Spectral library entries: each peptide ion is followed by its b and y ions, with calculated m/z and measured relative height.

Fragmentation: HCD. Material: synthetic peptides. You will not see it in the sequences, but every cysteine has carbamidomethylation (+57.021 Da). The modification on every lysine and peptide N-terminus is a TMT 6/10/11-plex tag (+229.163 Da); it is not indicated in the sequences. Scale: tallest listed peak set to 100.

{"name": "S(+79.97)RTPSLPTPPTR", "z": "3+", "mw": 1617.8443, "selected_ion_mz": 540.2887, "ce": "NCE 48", "ms2": [[175.119,84,"y(1)"],[235.640,23,"y(4)++"],[276.167,4,"y(2)"],[277.138,7,"b(2)++"],[327.662,1,"b(3)++"],[373.219,37,"y(3)"],[397.169,1,"b(1)"],[419.705,5,"b(5)++"],[470.272,100,"y(4)"],[476.247,5,"b(6)++"],[571.320,18,"y(5)"],[668.373,65,"y(6)"],[781.457,7,"y(7)"],[868.489,5,"y(8)"],[965.541,9,"y(9)"],[1066.589,3,"y(10)"]]}

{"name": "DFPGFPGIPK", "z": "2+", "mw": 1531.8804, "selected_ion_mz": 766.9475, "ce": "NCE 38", "ms2": [[345.197,44,"b(1)"],[376.276,10,"y(1)"],[473.328,100,"y(2)"],[492.266,33,"b(2)"],[586.413,4,"y(3)"],[589.318,4,"b(3)"],[594.853,1,"y(9)++"],[643.434,4,"y(4)"],[646.340,13,"b(4)"],[740.487,34,"y(5)"],[793.408,23,"b(5)"],[887.555,3,"y(6)"],[944.577,2,"y(7)"],[947.482,12,"b(7)"],[1041.629,10,"y(8)"],[1060.567,11,"b(8)"],[1188.698,2,"y(9)"]]}

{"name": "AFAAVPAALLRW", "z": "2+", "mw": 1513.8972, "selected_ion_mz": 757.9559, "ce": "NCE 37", "ms2": [[205.097,12,"y(1)"],[301.207,73,"b(1)"],[361.198,9,"y(2)"],[448.276,50,"b(2)"],[519.313,34,"b(3)"],[590.350,75,"b(4)"],[655.911,39,"b(11)++"],[689.418,100,"b(5)"],[826.493,67,"y(7)"],[857.508,12,"b(7)"],[925.562,15,"y(8)"],[928.545,21,"b(8)"],[996.599,31,"y(9)"],[1041.629,17,"b(9)"],[1067.636,26,"y(10)"],[1214.704,30,"y(11)"]]}

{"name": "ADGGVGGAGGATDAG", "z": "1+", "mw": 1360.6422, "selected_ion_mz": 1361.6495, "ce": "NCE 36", "ms2": [[301.207,26,"b(1)"],[416.234,100,"b(2)"],[473.256,19,"b(3)"],[530.277,80,"b(4)"],[629.346,41,"b(5)"],[686.367,34,"b(6)"],[733.311,1,"y(10)"],[743.389,51,"b(7)"],[814.426,28,"b(8)"],[871.447,20,"b(9)"],[928.469,29,"b(10)"],[999.506,15,"b(11)"],[1100.553,3,"b(12)"],[1215.580,20,"b(13)"],[1286.617,2,"b(14)"]]}

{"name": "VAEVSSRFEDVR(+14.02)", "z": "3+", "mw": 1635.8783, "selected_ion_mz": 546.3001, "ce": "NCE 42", "ms2": [[189.135,23,"y(1)"],[288.203,100,"y(2)"],[329.239,7,"b(1)"],[400.276,10,"b(2)"],[403.230,3,"y(3)"],[479.780,4,"b(7)++"],[529.318,23,"b(3)"],[532.273,3,"y(4)"],[554.791,2,"y(9)++"],[617.835,5,"b(9)++"],[628.387,7,"b(4)"],[654.831,2,"y(11)++"],[675.349,27,"b(10)++"],[679.341,5,"y(5)"],[715.419,3,"b(5)"]]}

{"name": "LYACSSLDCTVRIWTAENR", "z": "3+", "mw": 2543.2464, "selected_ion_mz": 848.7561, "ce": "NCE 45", "ms2": [[175.119,100,"y(1)"],[245.124,4,"y(4)++"],[289.162,60,"y(2)"],[343.254,88,"b(1)"],[418.204,4,"y(3)"],[489.242,13,"y(4)"],[506.318,52,"b(2)"],[577.355,44,"b(3)"],[590.289,17,"y(5)"],[703.354,16,"y(11)++"],[737.385,26,"b(4)"],[776.369,26,"y(6)"],[817.409,6,"y(13)++"],[824.417,15,"b(5)"],[828.408,7,"b(12)++"],[889.453,21,"y(7)"],[911.449,18,"b(6)"],[1028.513,14,"b(15)++"],[1045.554,4,"y(8)"],[1128.553,6,"b(17)++"],[1139.560,13,"b(8)"]]}

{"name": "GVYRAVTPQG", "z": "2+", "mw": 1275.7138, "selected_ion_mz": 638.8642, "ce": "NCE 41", "ms2": [[204.098,37,"y(2)"],[301.151,100,"y(3)"],[386.260,45,"b(2)"],[388.734,20,"b(5)++"],[402.198,16,"y(4)"],[438.269,22,"b(6)++"],[488.793,16,"b(7)++"],[549.323,43,"b(3)"],[705.424,16,"b(4)"],[776.462,12,"b(5)"],[976.578,20,"b(7)"],[990.537,12,"y(9)"]]}

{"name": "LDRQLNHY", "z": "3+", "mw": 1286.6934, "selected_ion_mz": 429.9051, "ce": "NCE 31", "ms2": [[182.081,13,"y(1)"],[307.695,5,"b(3)++"],[319.140,6,"y(2)"],[343.254,3,"b(1)"],[371.724,6,"b(4)++"],[415.717,2,"y(6)++"],[428.266,10,"b(5)++"],[433.183,2,"y(3)"],[458.281,12,"b(2)"],[485.288,100,"b(6)++"],[546.267,1,"y(4)"],[553.817,18,"b(7)++"],[614.382,3,"b(3)"],[855.525,2,"b(5)"],[969.568,10,"b(6)"]]}

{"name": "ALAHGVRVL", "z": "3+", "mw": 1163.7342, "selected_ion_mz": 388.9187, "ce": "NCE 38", "ms2": [[132.102,3,"y(1)"],[231.170,3,"y(2)"],[301.207,71,"b(1)"],[311.697,8,"b(4)++"],[340.208,11,"b(5)++"],[340.714,17,"y(6)++"],[376.232,2,"y(7)++"],[387.271,5,"y(3)"],[414.291,100,"b(2)"],[485.328,71,"b(3)"],[486.340,20,"y(4)"],[543.361,74,"y(5)"],[680.420,9,"y(6)"],[751.457,3,"y(7)"]]}

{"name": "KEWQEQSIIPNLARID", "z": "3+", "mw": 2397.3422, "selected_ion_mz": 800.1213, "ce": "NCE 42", "ms2": [[247.129,7,"y(2)"],[294.218,12,"b(1)++"],[351.201,9,"y(6)++"],[358.739,71,"b(2)++"],[399.727,3,"y(7)++"],[403.230,11,"y(3)"],[451.779,38,"b(3)++"],[456.269,2,"y(8)++"],[474.267,15,"y(4)"],[515.808,68,"b(4)++"],[580.329,79,"b(5)++"],[587.428,19,"b(1)"],[644.359,94,"b(6)++"],[687.875,72,"b(7)++"],[701.394,17,"y(6)"],[716.471,23,"b(2)"],[744.417,23,"b(8)++"],[748.907,2,"y(13)++"],[798.447,100,"y(7)"],[800.959,9,"b(9)++"],[902.550,10,"b(3)"],[911.531,21,"y(8)"],[1024.615,9,"y(9)"],[1030.609,9,"b(4)"],[1111.647,19,"y(10)"],[1159.651,13,"b(5)"],[1239.706,7,"y(11)"],[1287.710,5,"b(6)"],[1368.748,6,"y(12)"],[1374.742,5,"b(7)"]]}

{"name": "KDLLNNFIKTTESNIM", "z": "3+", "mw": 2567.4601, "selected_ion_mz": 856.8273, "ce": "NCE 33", "ms2": [[150.058,15,"y(1)"],[263.142,22,"y(2)"],[351.731,78,"b(2)++"],[408.273,30,"b(3)++"],[464.815,48,"b(4)++"],[521.837,30,"b(5)++"],[578.858,89,"b(6)++"],[587.428,15,"b(1)"],[652.392,85,"b(7)++"],[708.934,70,"b(8)++"],[887.563,63,"b(9)++"],[938.087,19,"b(10)++"],[1053.132,30,"b(12)++"],[1096.648,15,"b(13)++"],[1152.613,33,"y(8)"],[1153.670,100,"b(14)++"],[1265.697,30,"y(9)"]]}

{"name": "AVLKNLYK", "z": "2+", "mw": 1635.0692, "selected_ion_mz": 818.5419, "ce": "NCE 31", "ms2": [[301.207,23,"b(1)"],[376.276,100,"y(1)"],[400.276,36,"b(2)"],[513.360,18,"b(3)"],[539.339,28,"y(2)"],[549.376,26,"b(6)++"],[562.366,15,"y(5)++"],[630.908,21,"b(7)++"],[652.423,41,"y(3)"],[766.466,38,"y(4)"],[870.618,44,"b(4)"],[984.661,46,"b(5)"],[1097.745,23,"b(6)"],[1236.808,26,"y(6)"],[1260.808,38,"b(7)"]]}

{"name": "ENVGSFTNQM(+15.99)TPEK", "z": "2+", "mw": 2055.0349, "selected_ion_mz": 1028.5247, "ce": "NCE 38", "ms2": [[359.213,27,"b(1)"],[376.276,41,"y(1)"],[473.256,41,"b(2)"],[505.318,4,"y(2)"],[572.324,24,"b(3)"],[602.371,100,"y(3)"],[629.346,16,"b(4)"],[703.419,20,"y(4)"],[716.378,19,"b(5)"],[850.454,2,"y(5)"],[863.446,12,"b(6)"],[964.494,8,"b(7)"],[978.513,2,"y(6)"],[1078.537,10,"b(8)"],[1092.556,1,"y(7)"],[1193.603,1,"y(8)"],[1206.595,9,"b(9)"]]}

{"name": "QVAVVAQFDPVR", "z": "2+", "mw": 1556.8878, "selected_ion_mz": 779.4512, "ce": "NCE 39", "ms2": [[175.119,25,"y(1)"],[274.187,1,"y(2)"],[358.229,30,"b(1)"],[371.240,100,"y(3)"],[457.297,16,"b(2)"],[528.334,24,"b(3)"],[627.403,21,"b(4)"],[726.471,11,"b(5)"],[797.508,5,"b(6)"],[832.431,2,"y(7)"],[925.567,2,"b(7)"],[931.500,2,"y(8)"],[1030.568,2,"y(9)"],[1101.605,3,"y(10)"],[1187.662,3,"b(9)"],[1200.674,3,"y(11)"]]}